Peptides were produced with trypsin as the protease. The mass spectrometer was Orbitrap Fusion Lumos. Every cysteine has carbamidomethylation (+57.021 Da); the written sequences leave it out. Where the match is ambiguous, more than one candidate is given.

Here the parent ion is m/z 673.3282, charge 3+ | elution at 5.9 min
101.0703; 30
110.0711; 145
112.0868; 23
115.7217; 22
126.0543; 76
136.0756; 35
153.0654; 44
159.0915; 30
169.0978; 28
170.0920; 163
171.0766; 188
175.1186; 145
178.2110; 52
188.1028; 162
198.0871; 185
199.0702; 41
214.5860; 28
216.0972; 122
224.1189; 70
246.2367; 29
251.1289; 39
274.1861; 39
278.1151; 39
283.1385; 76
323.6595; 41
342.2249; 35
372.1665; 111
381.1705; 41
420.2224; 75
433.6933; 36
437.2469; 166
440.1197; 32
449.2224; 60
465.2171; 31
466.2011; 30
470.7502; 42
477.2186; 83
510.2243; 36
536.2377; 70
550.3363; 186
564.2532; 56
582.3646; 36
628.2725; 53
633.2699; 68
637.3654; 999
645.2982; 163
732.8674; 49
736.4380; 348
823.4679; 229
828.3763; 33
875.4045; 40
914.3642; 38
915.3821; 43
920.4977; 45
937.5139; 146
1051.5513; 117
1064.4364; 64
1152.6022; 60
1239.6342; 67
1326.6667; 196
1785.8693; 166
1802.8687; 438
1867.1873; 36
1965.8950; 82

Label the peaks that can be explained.
101.0703 is a1, 110.0711 is H immonium, 112.0868 is R-NH3 immonium, 136.0756 is Y immonium, 169.0978 is int PA, 175.1186 is y1, 188.1028 is a2, 198.0871 is b2-H2O, 199.0702 is b2-NH3, 216.0972 is b2, 274.1861 is y2, 283.1385 is int PAN, 381.1705 is b8-H2O++, 420.2224 is y3-NH3, 433.6933 is b9++, 437.2469 is y3, 477.2186 is int PANGH, 550.3363 is y4, 564.2532 is int PANGHS, 633.2699 is b13-NH3++, 637.3654 is y5, 736.4380 is y6, 823.4679 is y7, 920.4977 is y8-NH3, 937.5139 is y8, 1051.5513 is y9, 1064.4364 is b11-NH3, 1152.6022 is y10, 1239.6342 is y11, 1326.6667 is y12, 1785.8693 is y17-NH3, 1802.8687 is y17

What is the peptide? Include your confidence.
1. QSPANGHSSTNNSVSIYVR [confident]

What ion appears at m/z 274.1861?
m/z 274.1861 is identified as y2, representing the last 2 residues (VR), charge 1+.

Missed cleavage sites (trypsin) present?
None were missed.

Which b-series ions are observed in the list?
b2 and b9.